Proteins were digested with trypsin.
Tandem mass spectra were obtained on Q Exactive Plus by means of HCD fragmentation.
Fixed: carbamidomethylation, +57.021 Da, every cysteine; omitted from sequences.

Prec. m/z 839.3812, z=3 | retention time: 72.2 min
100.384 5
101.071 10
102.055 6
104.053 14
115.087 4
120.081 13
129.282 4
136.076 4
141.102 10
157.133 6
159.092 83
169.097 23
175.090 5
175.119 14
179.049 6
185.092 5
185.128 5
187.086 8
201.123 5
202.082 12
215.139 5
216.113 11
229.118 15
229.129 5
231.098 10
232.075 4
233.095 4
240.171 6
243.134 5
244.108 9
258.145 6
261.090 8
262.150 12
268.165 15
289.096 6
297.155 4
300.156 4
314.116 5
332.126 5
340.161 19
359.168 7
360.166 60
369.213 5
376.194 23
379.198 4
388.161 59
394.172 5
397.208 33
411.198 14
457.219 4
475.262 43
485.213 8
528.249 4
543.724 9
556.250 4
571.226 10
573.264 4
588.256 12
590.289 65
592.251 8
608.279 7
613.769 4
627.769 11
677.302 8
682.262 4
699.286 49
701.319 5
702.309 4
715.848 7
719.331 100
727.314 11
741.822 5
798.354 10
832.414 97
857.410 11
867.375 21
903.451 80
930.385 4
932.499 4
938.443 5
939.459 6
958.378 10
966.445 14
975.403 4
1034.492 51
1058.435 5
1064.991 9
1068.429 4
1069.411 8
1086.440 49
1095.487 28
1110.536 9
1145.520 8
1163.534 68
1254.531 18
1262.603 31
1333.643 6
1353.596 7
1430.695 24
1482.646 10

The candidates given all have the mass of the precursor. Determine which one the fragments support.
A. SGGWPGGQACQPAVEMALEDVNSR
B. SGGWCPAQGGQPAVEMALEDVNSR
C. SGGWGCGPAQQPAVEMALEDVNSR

Answer: A

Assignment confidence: 0.99
Marked peaks:
101.071: immonium Q
102.055: immonium E
104.053: immonium M
141.102: int PA-CO
157.133: int AL-CO
159.092: immonium W
169.097: int PA
175.119: y(1)
185.128: int AL
201.123: int VE-CO
202.082: b(3)
215.139: int LE-CO
216.113: int GW-CO
229.118: int VE
229.129: y(4)-H2O 2+
232.075: int AC
233.095: int EM-CO
243.134: int LE
244.108: int GW
261.090: int EM
262.150: y(2)
268.165: int PAV
289.096: int CQ
297.155: int QPA
300.156: int AVE
314.116: int EMA-H2O
332.126: int EMA
340.161: int PGGQ
359.168: y(3)-NH3
360.166: y(6) 2+
376.194: y(3)
388.161: b(4)
397.208: int PAVE
411.198: int PGGQA
457.219: a(5)
475.262: y(4)
485.213: b(5)
528.249: int PAVEM
571.226: int PGGQAC
573.264: y(5)-NH3
590.289: y(5)
701.319: y(6)-H2O
702.309: y(6)-NH3
715.848: y(13) 2+
719.331: y(6)
727.314: b(8)
798.354: b(9)
832.414: y(7)
903.451: y(8)
930.385: a(10)
958.378: b(10)
1034.492: y(9)
1064.991: y(20) 2+
1068.429: b(11)-H2O
1069.411: b(11)-NH3
1086.440: b(11)
1145.520: y(10)-H2O
1163.534: y(10)
1254.531: b(13)
1262.603: y(11)
1333.643: y(12)
1353.596: b(14)
1430.695: y(13)
1482.646: b(15)